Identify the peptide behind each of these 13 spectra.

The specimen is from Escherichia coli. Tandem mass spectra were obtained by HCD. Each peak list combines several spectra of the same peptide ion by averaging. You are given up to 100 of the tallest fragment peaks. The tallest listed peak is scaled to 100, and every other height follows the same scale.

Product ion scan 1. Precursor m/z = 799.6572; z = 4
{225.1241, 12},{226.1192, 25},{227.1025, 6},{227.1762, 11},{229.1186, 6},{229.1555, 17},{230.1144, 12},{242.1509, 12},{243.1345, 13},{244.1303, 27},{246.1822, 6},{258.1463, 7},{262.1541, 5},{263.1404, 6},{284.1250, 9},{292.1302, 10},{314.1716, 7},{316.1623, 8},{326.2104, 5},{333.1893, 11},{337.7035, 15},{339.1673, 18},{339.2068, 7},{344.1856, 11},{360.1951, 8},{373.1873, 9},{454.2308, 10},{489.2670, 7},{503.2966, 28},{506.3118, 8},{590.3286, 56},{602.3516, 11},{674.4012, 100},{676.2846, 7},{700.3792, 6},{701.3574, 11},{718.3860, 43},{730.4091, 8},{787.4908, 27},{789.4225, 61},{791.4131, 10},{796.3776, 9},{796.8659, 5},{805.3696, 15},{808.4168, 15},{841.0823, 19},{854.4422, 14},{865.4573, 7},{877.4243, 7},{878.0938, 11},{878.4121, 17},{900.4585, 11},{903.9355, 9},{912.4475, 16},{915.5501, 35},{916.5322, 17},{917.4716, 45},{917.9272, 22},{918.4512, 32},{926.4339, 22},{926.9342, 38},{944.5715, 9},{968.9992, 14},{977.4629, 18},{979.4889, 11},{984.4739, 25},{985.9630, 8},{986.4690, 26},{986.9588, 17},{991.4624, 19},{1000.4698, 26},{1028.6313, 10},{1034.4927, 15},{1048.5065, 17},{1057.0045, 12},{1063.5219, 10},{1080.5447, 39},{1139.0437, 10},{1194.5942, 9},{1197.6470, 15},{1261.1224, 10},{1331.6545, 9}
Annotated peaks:
y4: 489.2670
y5: 602.3516
y6: 730.4091
y11: 1331.6545
y16++: 912.4475
y17++: 968.9992
b3: 244.1303
y2-H2O: 258.1463
y16-NH3++: 903.9355
b3-H2O: 226.1192
b4-H2O: 339.2068
b5-NH3: 454.2308
Candidates:
1. SGVINLGPADSTFLANVAHSAEQWQLNVEK	0.90
Protein's organism: Escherichia coli

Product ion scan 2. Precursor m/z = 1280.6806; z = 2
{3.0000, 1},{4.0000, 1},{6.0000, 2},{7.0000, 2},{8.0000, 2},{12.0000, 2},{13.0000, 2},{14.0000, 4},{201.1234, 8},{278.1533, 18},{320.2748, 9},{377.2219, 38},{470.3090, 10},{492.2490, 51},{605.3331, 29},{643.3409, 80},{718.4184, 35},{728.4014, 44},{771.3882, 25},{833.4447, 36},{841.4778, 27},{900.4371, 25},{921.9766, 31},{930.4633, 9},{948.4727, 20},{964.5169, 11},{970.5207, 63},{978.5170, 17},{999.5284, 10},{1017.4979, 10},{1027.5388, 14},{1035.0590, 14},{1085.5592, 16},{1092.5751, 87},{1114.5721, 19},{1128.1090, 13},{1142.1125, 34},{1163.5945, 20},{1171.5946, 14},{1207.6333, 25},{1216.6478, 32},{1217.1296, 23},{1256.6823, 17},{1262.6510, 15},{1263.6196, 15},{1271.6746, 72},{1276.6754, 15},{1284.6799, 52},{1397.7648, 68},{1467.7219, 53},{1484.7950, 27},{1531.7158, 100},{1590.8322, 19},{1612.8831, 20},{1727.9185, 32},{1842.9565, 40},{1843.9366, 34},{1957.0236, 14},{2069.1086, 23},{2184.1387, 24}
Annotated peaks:
y2: 278.1533
y3: 377.2219
y4: 492.2490
y5: 605.3331
y6: 718.4184
y7: 833.4447
y8: 948.4727
y10: 1163.5945
y11: 1276.6754
y15: 1590.8322
b2: 201.1234
b4: 470.3090
b7: 841.4778
b8: 970.5207
b9: 1027.5388
b10: 1114.5721
b11: 1171.5946
b12: 1284.6799
b13: 1397.7648
b14: 1484.7950
b15: 1612.8831
b16: 1727.9185
b17: 1842.9565
b17++: 921.9766
b18++: 978.5170
b19: 2069.1086
b19++: 1035.0590
b20: 2184.1387
b20++: 1092.5751
b21++: 1142.1125
b22++: 1207.6333
y8-H2O: 930.4633
a12: 1256.6823
p-H2O++: 1271.6746
b17 13C: 1843.9366
Candidates:
1. SLLREEIEGSGILSKDDIIDVMK	0.99
Protein's organism: Escherichia coli

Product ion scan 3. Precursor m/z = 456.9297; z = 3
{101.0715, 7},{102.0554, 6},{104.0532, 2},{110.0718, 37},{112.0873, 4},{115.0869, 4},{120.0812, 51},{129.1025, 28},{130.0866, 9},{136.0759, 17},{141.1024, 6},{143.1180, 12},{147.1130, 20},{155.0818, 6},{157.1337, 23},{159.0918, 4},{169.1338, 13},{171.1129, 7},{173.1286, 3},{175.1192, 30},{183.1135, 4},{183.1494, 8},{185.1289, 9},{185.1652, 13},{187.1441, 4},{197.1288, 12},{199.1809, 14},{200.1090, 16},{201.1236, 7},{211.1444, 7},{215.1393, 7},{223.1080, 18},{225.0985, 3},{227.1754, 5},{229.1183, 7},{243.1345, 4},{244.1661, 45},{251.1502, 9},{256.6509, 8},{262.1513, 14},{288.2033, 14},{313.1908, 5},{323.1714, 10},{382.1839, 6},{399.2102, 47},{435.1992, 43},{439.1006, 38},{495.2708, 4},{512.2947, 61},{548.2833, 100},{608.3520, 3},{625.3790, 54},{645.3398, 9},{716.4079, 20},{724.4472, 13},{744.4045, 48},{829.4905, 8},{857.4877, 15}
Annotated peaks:
y1: 175.1192
y2: 262.1513
y3: 399.2102
y3++: 200.1090
y4: 512.2947
y4++: 256.6509
y5: 625.3790
y5++: 313.1908
y6: 724.4472
b3: 435.1992
b4: 548.2833
b5: 645.3398
b5++: 323.1714
b6: 744.4045
b7: 857.4877
y3-NH3: 382.1839
y4-NH3: 495.2708
y5-NH3: 608.3520
a6: 716.4079
a7: 829.4905
internal PV-CO: 169.1338
internal LP-CO: 183.1494
internal PV: 197.1288
internal IL-CO: 199.1809
internal DL-CO: 201.1236
internal LP: 211.1444
internal HS: 225.0985
internal IL: 227.1754
internal DL: 229.1183
internal LH: 251.1502
immonium H: 110.0718
immonium R-NH3: 112.0873
immonium Y: 136.0759
Candidates:
1. RYDLPVILHSR	0.99
Protein's organism: Escherichia coli

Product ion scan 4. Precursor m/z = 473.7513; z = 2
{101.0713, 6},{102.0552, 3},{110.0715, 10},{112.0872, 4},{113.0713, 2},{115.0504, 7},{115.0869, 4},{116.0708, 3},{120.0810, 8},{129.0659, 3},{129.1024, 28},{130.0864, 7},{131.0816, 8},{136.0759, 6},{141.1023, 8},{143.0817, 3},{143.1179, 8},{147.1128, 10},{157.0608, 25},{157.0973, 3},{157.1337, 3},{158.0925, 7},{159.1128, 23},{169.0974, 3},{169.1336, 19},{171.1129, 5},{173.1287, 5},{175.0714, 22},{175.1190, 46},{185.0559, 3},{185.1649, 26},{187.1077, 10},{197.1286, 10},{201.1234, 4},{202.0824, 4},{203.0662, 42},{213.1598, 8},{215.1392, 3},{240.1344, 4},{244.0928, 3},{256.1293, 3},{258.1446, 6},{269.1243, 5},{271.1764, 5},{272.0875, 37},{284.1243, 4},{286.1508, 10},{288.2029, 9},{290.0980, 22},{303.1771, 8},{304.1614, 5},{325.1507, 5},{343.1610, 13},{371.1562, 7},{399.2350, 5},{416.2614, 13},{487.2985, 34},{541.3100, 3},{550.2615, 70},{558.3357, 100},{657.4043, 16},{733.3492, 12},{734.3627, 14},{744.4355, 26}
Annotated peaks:
y1: 175.1190
y2: 303.1771
y3: 416.2614
y4: 487.2985
y5: 558.3357
y6: 657.4043
y7: 744.4355
b2: 203.0662
b3: 290.0980
y1-NH3: 158.0925
y2-NH3: 286.1508
y3-NH3: 399.2350
y5-NH3: 541.3100
b2-H2O: 185.0559
b3-H2O: 272.0875
b4-H2O: 371.1562
a2: 175.0714
internal AA-CO: 115.0869
internal AA: 143.0817
internal VA-CO: 143.1179
internal SV-CO: 159.1128
internal SV-H2O: 169.0974
internal VA: 171.1129
internal SV: 187.1077
internal SVA-H2O: 240.1344
internal SVA: 258.1446
immonium Q: 101.0713
immonium R-NH3: 112.0872
Candidates:
1. SDSVAALQR	0.99
Protein's organism: Escherichia coli

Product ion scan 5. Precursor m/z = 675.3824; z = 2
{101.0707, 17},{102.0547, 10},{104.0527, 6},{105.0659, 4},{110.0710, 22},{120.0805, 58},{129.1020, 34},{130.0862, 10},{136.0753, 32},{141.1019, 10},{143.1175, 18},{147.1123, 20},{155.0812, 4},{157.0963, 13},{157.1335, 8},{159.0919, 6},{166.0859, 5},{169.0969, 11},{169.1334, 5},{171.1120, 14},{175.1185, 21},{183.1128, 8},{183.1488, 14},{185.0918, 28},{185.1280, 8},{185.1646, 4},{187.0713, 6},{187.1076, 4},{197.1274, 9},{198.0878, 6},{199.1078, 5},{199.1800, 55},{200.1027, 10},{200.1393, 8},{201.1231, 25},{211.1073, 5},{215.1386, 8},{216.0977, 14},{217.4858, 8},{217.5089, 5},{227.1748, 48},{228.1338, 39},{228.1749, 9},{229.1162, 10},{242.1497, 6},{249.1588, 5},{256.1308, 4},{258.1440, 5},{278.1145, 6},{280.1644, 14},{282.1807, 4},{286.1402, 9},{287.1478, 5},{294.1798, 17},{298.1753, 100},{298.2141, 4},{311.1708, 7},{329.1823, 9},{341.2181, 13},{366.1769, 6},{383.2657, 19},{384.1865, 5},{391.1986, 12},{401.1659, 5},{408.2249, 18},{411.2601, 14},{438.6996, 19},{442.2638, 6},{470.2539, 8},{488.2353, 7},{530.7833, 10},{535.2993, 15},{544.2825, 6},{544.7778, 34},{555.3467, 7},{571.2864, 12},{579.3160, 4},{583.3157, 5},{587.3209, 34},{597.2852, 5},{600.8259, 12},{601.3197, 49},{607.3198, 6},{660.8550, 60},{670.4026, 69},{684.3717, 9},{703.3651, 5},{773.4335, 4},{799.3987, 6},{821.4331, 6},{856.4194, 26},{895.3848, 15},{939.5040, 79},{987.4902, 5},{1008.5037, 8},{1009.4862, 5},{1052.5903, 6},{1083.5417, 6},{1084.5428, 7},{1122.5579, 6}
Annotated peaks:
y1: 175.1185
y5: 670.4026
y8: 939.5040
y8++: 470.2539
y9: 1052.5903
b2: 185.0918
b3: 298.1753
b4: 411.2601
y4-H2O: 555.3467
b3-H2O: 280.1644
a2: 157.0963
a4: 383.2657
internal PGDPIV: 579.3160
immonium W: 159.0919
Candidates:
1. SPLIPGDPIVWR	0.90
Protein's organism: Escherichia coli

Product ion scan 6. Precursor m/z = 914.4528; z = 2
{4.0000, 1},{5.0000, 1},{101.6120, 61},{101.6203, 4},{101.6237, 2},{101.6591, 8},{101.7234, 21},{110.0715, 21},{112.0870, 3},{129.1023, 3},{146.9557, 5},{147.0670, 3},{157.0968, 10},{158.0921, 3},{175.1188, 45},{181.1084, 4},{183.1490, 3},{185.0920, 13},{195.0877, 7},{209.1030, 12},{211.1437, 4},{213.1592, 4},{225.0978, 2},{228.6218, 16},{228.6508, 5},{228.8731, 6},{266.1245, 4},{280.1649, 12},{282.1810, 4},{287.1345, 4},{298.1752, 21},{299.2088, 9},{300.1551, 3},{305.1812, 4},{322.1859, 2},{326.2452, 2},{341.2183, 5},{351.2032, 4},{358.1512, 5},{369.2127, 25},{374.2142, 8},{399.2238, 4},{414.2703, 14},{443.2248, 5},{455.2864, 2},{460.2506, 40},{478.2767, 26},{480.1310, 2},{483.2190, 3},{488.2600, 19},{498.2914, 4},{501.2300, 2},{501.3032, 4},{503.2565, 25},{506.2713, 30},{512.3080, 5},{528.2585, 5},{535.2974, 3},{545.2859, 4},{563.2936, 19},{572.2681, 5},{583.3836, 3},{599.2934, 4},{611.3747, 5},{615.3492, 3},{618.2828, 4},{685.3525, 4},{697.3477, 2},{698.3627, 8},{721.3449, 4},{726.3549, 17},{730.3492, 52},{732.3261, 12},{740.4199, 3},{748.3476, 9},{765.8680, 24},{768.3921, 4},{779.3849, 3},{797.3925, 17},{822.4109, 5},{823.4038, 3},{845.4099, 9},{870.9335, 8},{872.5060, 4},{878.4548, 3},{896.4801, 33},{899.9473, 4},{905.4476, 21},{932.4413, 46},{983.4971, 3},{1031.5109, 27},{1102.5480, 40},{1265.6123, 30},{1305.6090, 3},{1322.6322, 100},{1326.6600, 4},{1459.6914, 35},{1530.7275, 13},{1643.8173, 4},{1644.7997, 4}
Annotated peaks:
y1: 175.1188
y3: 374.2142
y4: 503.2565
y5: 618.2828
y6: 732.3261
y7: 845.4099
y8: 932.4413
y9: 1031.5109
y10: 1102.5480
y11: 1265.6123
y12: 1322.6322
y13: 1459.6914
y13++: 730.3492
y14: 1530.7275
y14++: 765.8680
y15: 1643.8173
y15++: 822.4109
y16++: 870.9335
b2: 185.0920
b3: 298.1752
b4: 369.2127
b5: 506.2713
b6: 563.2936
b7: 726.3549
b8: 797.3925
b10: 983.4971
y1-NH3: 158.0921
y12-NH3: 1305.6090
y13-H2O++: 721.3449
b3-H2O: 280.1649
b4-H2O: 351.2032
b5-H2O: 488.2600
b6-H2O: 545.2859
b8-H2O: 779.3849
b9-H2O: 878.4548
a2: 157.0968
a4: 341.2183
a5: 478.2767
a6: 535.2974
a7: 698.3627
p-H2O++: 905.4476
internal AH-CO: 181.1084
internal PI-CO: 183.1490
internal HG: 195.0877
internal AH: 209.1030
internal PI: 211.1437
internal AHG: 266.1245
internal PIA: 282.1810
internal IAH: 322.1859
internal HGY: 358.1512
immonium H: 110.0715
immonium R-NH3: 112.0870
y15 13C: 1644.7997
Candidates:
1. SPIAHGYAVSINDEQAR	0.99
Protein's organism: Escherichia coli

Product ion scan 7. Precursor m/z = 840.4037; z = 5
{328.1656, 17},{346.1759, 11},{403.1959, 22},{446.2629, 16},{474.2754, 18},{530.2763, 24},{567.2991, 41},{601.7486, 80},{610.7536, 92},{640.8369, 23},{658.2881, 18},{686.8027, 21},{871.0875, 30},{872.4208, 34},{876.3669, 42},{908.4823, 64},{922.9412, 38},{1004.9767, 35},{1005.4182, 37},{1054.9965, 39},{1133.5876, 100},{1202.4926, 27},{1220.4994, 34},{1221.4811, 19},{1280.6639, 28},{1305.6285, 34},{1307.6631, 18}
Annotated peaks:
y4: 446.2629
y8: 908.4823
y10: 1133.5876
y10++: 567.2991
y11: 1280.6639
y11++: 640.8369
y15++: 872.4208
y16++: 922.9412
y18++: 1054.9965
y23++: 1305.6285
b4: 530.2763
b7: 876.3669
b8: 1005.4182
b10: 1220.4994
b10++: 610.7536
b10-H2O: 1202.4926
b10-H2O++: 601.7486
b11-H2O++: 658.2881
b12-H2O++: 686.8027
internal PTF-H2O: 328.1656
internal PTF: 346.1759
internal PTFG: 403.1959
Candidates:
1. RMIEAC(cam)DENTIGVVPTFGVTYTGNYEFPQPLHDALDK	0.90

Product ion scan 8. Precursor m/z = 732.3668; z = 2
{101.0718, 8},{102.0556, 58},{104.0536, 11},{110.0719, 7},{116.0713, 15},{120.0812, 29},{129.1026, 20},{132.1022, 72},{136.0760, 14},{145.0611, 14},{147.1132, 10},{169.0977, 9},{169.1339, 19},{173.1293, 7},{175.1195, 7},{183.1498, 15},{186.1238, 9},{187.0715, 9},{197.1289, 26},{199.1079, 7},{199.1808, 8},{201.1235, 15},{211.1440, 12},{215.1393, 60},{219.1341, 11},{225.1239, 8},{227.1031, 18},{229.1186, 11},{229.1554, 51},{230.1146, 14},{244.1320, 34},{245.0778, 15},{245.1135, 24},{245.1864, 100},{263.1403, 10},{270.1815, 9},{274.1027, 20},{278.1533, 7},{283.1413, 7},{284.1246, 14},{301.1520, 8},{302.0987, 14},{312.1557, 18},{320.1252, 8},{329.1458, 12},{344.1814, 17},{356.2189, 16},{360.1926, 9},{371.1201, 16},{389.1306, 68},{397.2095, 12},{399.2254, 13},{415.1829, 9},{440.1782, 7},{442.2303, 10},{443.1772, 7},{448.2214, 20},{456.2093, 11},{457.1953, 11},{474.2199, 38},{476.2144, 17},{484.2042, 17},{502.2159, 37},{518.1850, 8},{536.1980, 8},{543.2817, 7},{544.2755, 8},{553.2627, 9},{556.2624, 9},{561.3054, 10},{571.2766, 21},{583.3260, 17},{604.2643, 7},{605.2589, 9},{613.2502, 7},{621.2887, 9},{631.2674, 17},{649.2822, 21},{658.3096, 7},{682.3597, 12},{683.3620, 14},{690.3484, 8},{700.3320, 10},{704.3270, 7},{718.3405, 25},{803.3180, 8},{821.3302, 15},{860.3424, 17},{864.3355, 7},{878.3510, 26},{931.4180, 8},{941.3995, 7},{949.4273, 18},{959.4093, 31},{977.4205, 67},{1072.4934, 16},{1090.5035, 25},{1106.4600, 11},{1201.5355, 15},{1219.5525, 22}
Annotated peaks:
y1: 132.1022
y2: 245.1864
b2: 145.0611
b3: 274.1027
b4: 389.1306
b5: 502.2159
b6: 649.2822
b8: 821.3302
b9: 878.3510
b10: 977.4205
b11: 1090.5035
b12: 1219.5525
y3-H2O: 356.2189
b4-H2O: 371.1201
b5-H2O: 484.2042
b6-H2O: 631.2674
b8-H2O: 803.3180
b9-H2O: 860.3424
b10-H2O: 959.4093
b11-H2O: 1072.4934
b12-H2O: 1201.5355
a5: 474.2199
a6: 621.2887
a10: 949.4273
internal GVL: 270.1815
internal GED: 302.0987
internal FGD: 320.1252
internal GDGV: 329.1458
internal GVLE: 399.2254
internal GEDI: 415.1829
immonium E: 102.0556
immonium F: 120.0812
Candidates:
1. SGEDIFGDGVLEIL	0.99
Protein's organism: Escherichia coli

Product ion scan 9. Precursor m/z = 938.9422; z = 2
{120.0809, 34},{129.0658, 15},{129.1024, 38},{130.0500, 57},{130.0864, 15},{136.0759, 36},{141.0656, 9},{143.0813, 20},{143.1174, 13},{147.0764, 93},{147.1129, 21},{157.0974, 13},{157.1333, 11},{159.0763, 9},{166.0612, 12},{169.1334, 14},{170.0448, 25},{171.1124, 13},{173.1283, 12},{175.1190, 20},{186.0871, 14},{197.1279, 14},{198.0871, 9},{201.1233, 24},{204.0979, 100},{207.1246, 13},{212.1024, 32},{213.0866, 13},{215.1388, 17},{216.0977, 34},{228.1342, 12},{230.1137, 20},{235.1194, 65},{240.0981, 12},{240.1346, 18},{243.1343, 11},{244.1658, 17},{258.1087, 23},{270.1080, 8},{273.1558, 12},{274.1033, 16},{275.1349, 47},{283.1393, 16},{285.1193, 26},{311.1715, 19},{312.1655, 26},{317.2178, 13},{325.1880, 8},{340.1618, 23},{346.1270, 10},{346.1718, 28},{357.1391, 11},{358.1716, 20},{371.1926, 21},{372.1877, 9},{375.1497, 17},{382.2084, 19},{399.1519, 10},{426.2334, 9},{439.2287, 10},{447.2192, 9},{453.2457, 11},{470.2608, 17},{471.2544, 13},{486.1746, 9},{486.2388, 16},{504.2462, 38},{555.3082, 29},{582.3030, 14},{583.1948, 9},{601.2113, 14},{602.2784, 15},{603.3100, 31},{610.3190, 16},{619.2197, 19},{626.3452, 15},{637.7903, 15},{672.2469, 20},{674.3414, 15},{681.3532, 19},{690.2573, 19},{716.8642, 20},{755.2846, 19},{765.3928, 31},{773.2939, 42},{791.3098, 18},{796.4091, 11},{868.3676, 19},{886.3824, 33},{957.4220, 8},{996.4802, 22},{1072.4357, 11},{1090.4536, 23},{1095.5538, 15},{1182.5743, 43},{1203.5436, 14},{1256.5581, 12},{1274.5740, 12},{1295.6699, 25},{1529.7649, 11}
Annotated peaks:
y1: 147.0764
y2: 204.0979
y3: 275.1349
y4: 346.1718
y5: 447.2192
y6: 504.2462
y7: 603.3100
y8: 674.3414
b3: 274.1033
b4: 375.1497
b6: 619.2197
b7: 690.2573
b8: 791.3098
b11: 1090.4536
b12: 1203.5436
b13: 1274.5740
y1-H2O: 129.0658
y1-NH3: 130.0500
y2-H2O: 186.0871
y3-NH3: 258.1087
b4-H2O: 357.1391
b6-H2O: 601.2113
b7-H2O: 672.2469
b8-H2O: 773.2939
b9-H2O: 886.3824
b10-H2O: 957.4220
b11-H2O: 1072.4357
b13-H2O: 1256.5581
internal GTA-H2O: 212.1024
internal AVG: 228.1342
internal GTA: 230.1137
internal TED: 346.1270
internal ADLA: 371.1926
Candidates:
1. SGETEDATIADLAVGTAAGQ	0.99
Protein's organism: Escherichia coli

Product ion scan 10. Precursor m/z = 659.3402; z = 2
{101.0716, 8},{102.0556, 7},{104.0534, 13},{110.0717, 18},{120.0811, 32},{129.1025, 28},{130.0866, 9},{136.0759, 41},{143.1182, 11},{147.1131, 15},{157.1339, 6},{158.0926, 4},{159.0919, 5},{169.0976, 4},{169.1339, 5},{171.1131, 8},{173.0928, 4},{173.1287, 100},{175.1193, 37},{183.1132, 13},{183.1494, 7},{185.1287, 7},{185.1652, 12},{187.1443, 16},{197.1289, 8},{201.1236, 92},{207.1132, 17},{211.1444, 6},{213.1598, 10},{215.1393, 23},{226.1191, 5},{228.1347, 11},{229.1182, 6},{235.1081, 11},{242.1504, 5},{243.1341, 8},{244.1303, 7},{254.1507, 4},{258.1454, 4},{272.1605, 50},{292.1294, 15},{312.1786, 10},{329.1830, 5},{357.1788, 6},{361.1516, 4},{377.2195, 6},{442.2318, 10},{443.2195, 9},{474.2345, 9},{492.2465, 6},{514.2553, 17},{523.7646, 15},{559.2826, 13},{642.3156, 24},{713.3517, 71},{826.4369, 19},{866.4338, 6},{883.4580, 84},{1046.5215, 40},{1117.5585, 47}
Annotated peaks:
y1: 175.1193
y2: 312.1786
y3: 443.2195
y4: 514.2553
y5: 642.3156
y6: 713.3517
y6++: 357.1788
y7: 826.4369
y8: 883.4580
y8++: 442.2318
y9: 1046.5215
y9++: 523.7646
y10: 1117.5585
y10++: 559.2826
b2: 201.1236
b3: 272.1605
b5: 492.2465
y1-NH3: 158.0926
y8-NH3: 866.4338
b2-H2O: 183.1132
b3-H2O: 254.1507
b5-H2O: 474.2345
a2: 173.1287
internal GI-CO: 143.1182
internal IA-CO: 157.1339
internal GI: 171.1131
internal IA: 185.1287
internal AY-CO: 207.1132
internal AY: 235.1081
internal GIA: 242.1504
internal AYG: 292.1294
immonium Q: 101.0716
immonium M: 104.0534
immonium H: 110.0717
immonium Y: 136.0759
Candidates:
1. SIAYGIAQAMHR	0.99
Protein's organism: Escherichia coli

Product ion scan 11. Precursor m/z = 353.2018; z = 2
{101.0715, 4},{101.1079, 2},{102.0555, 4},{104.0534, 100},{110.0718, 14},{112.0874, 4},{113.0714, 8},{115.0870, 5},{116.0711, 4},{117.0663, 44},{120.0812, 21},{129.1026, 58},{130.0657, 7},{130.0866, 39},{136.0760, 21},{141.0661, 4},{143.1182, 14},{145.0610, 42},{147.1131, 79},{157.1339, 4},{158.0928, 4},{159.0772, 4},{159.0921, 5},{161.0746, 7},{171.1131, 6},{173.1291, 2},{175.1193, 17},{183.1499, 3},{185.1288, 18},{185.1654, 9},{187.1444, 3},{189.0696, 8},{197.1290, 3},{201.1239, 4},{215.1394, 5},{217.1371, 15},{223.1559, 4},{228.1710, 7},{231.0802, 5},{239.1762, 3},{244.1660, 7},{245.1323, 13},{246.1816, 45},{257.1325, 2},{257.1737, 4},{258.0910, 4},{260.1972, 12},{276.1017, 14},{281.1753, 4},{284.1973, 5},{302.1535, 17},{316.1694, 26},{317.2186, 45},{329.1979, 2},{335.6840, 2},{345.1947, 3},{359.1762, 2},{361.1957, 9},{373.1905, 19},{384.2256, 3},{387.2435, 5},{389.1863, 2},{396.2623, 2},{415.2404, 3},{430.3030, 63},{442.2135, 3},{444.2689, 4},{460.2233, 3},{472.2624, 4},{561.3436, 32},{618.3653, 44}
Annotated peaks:
y1: 147.1131
y2: 246.1816
y3: 317.2186
y4: 430.3030
y5: 561.3436
y5++: 281.1753
y6: 618.3653
b2: 145.0610
b3: 276.1017
b4: 389.1863
b5: 460.2233
y1-H2O: 129.1026
y1-NH3: 130.0866
y2-H2O: 228.1710
b3-H2O: 258.0910
b5-H2O: 442.2135
a2: 117.0663
a4: 361.1957
internal AV-CO: 143.1182
internal LA-CO: 157.1339
internal GM-CO: 161.0746
internal AV: 171.1131
internal LA: 185.1288
internal GM: 189.0696
internal ML-CO: 217.1371
internal ML: 245.1323
internal LAV: 284.1973
internal GML: 302.1535
internal MLA: 316.1694
internal GMLA: 373.1905
internal MLAV: 415.2404
immonium K: 101.1079
immonium M: 104.0534
Candidates:
1. SGMLAVK	0.99
Protein's organism: Escherichia coli

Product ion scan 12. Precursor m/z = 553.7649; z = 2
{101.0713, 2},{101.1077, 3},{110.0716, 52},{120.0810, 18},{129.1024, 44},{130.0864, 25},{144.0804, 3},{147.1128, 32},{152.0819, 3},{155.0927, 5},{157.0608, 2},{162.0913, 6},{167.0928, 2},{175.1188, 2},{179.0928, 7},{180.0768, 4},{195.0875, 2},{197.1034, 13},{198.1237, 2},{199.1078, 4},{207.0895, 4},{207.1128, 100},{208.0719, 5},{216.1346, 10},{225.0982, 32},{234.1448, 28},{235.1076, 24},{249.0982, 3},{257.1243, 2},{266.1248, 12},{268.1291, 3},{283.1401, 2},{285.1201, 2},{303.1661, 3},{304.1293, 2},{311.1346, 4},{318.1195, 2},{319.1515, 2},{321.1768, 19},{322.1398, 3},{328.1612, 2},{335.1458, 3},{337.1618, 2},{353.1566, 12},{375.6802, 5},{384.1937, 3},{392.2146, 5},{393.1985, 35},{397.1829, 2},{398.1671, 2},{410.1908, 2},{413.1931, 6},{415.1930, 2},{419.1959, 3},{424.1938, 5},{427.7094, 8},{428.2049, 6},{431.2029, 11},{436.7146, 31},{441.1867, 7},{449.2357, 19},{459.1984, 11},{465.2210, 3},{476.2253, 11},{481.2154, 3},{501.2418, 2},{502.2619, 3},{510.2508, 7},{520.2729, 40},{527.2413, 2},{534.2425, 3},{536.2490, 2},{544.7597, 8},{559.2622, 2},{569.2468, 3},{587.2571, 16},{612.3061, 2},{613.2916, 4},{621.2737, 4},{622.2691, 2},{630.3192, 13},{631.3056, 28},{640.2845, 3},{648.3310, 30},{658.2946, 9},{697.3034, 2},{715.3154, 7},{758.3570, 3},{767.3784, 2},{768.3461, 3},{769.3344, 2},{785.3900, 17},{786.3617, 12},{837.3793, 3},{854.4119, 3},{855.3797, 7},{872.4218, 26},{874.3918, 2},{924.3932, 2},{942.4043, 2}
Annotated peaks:
y1: 147.1128
y2: 234.1448
y3: 321.1768
y4: 392.2146
y5: 449.2357
y6: 520.2729
y7: 648.3310
y8: 785.3900
y8++: 393.1985
y9: 872.4218
y9++: 436.7146
y10++: 510.2508
b2: 235.1076
b3: 322.1398
b4: 459.1984
b5: 587.2571
b6: 658.2946
b7: 715.3154
y1-H2O: 129.1024
y1-NH3: 130.0864
y2-H2O: 216.1346
y3-H2O: 303.1661
y6-H2O: 502.2619
y7-H2O: 630.3192
y7-NH3: 631.3056
y8-H2O: 767.3784
y8-H2O++: 384.1937
y9-H2O: 854.4119
y9-H2O++: 427.7094
y10-H2O++: 501.2418
b3-H2O: 304.1293
b4-H2O: 441.1867
b5-H2O: 569.2468
b6-H2O: 640.2845
b7-H2O: 697.3034
b8-H2O: 768.3461
b9-H2O: 855.3797
b10-H2O: 942.4043
a2: 207.1128
a4: 431.2029
a5: 559.2622
p-H2O++: 544.7597
internal SH-CO: 197.1034
internal SH-H2O: 207.0895
internal SH: 225.0982
internal QAG: 257.1243
internal HQ: 266.1248
internal QAGA: 328.1612
internal SHQ-H2O: 335.1458
internal HQA: 337.1618
internal SHQ: 353.1566
internal SHQA: 424.1938
immonium Q: 101.0713
immonium K: 101.1077
immonium H: 110.0716
immonium F: 120.0810
y9-H2O++ 13C: 428.2049
Candidates:
1. SFSHQAGASSK	0.99
Protein's organism: Escherichia coli

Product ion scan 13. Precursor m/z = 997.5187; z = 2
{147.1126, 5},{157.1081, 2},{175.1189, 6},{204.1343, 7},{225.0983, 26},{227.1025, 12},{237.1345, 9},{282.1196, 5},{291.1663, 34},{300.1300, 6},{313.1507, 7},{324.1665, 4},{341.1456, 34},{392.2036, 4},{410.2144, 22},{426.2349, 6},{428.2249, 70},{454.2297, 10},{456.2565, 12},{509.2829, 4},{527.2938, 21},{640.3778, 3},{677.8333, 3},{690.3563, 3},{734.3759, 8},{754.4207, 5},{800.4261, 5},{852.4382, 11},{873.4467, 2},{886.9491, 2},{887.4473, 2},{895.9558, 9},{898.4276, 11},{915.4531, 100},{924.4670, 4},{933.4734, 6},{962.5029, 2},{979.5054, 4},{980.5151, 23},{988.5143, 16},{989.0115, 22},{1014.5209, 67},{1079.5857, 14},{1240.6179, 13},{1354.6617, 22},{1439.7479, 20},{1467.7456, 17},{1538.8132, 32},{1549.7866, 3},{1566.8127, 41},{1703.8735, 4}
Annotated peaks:
y1: 147.1126
y2: 204.1343
y3: 291.1663
y4: 428.2249
y5: 527.2938
y6: 640.3778
y7: 754.4207
y9: 980.5151
y10: 1079.5857
b4: 456.2565
b8: 800.4261
b9: 915.4531
b10: 1014.5209
b12: 1240.6179
b13: 1354.6617
b13++: 677.8333
b14: 1467.7456
b14++: 734.3759
b15: 1566.8127
b16: 1703.8735
b16++: 852.4382
b17++: 895.9558
b18++: 924.4670
y4-H2O: 410.2144
y5-H2O: 509.2829
y9-H2O: 962.5029
b9-NH3: 898.4276
b15-NH3: 1549.7866
b17-H2O++: 886.9491
b17-NH3++: 887.4473
a14: 1439.7479
a15: 1538.8132
p-H2O++: 988.5143
p-NH3++: 989.0115
internal HS: 225.0983
internal PE: 227.1025
internal VH: 237.1345
internal HSG: 282.1196
internal VHS: 324.1665
internal PEN: 341.1456
internal PENI: 454.2297
internal PENIVH: 690.3563
Candidates:
1. RGIEGSSLDVPENIVHSGK	0.99
Protein's organism: Escherichia coli